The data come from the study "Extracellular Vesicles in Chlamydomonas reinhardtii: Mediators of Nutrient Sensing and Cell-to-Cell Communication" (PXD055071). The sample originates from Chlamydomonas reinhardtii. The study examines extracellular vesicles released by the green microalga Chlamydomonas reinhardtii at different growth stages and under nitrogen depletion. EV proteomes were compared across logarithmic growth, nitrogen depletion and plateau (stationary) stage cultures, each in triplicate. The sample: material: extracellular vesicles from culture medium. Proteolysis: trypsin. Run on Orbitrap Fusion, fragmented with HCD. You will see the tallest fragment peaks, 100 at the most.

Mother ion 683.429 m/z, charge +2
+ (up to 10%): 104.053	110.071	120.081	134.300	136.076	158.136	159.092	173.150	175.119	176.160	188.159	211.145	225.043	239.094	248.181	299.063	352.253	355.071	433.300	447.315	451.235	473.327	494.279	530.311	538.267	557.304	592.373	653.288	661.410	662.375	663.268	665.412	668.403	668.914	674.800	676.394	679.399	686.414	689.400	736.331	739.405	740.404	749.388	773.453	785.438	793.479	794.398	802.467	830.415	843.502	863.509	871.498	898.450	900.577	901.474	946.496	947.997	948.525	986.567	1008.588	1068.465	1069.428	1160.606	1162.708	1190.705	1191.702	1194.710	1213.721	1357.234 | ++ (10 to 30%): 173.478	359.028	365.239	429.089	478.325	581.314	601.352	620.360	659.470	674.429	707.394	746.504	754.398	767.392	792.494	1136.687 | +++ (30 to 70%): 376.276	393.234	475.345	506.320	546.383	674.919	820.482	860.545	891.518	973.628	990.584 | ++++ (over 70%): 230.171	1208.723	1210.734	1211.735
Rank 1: [+229.1629]-YLNSLAVK[+229.1629]
Match probability: 0.99
Modified residues: a TMT 6/10/11-plex tag on the N-terminus and a TMT 6/10/11-plex tag on K8
Elemental formula: C58[13C]8H110N12[15N]2O16
Theoretical neutral mass: 1364.8433 Da
Matched intensity: 51%
Bonds covered: 7 of 7
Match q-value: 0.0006
Protein: Uncharacterized protein (CHLRE_06g278225v5, A0A2K3DP68)
Protein positions: 471-478
Species: Chlamydomonas reinhardtii
Measured neutral mass: 1364.843 Da
Residues whose order the peaks leave open: none
Fragment ions: imm. Y (136.076), intact tag (230.171), a1 (365.239), y1 (376.276), b1 (393.234), y2 (475.345), a2 (478.325), b2 (506.320), y3 (546.383), a3 (592.373), b3 (620.360), y4 (659.470), precursor-H2O²⁺ (674.429), precursor-NH3²⁺ (674.919), a4 (679.399), b4 (707.394), y5 (746.504), b5-H2O (802.467), b5 (820.482), y6 (860.545), b6 (891.518), y7 (973.628), b7 (990.584)